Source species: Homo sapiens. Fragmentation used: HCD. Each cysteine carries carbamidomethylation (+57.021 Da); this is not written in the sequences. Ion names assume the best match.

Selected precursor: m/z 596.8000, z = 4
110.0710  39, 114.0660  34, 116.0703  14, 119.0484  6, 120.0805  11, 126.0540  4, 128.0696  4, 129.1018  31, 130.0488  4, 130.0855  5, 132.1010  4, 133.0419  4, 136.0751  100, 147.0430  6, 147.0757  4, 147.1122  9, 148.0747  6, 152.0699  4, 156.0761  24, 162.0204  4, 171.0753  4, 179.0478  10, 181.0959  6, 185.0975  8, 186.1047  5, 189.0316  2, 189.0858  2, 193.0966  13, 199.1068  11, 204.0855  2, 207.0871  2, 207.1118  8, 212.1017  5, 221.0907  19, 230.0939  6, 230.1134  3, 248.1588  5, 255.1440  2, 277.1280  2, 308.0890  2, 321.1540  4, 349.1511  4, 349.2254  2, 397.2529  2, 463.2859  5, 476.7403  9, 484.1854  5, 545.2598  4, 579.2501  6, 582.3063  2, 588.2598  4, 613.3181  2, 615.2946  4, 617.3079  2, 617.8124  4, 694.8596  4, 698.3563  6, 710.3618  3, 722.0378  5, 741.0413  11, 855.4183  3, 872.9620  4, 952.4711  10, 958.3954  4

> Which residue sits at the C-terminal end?
Lysine, symbol K.

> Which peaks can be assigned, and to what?
Imm-H 110.0710
y2-NH3++ 116.0703
y1-H2O 129.1018
y1-NH3 130.0855
Imm-Y 136.0751
y1 147.1122
a2 193.0966
int PN 212.1017
b2 221.0907
y2 248.1588
a4 321.1540
b4 349.1511
y4 463.2859
y8++ 476.7403
y9++ 545.2598
y15+++ 582.3063
y12++ 694.8596
y18+++ 698.3563
y19+++ 722.0378
y20+++ 741.0413
y7 855.4183
y15++ 872.9620
y8 952.4711

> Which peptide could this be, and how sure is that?
YGAGYQVEKVISHPNYDSKTK (prob. 0.99)

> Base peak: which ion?
The peak at m/z 136.0751 is the ion Imm-Y, which here means the immonium ion of tyrosine.

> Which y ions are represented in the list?
y1, y2, y4, y7, y8, y9, y12, y15, y18, y19 and y20.

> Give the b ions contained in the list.
b2 and b4.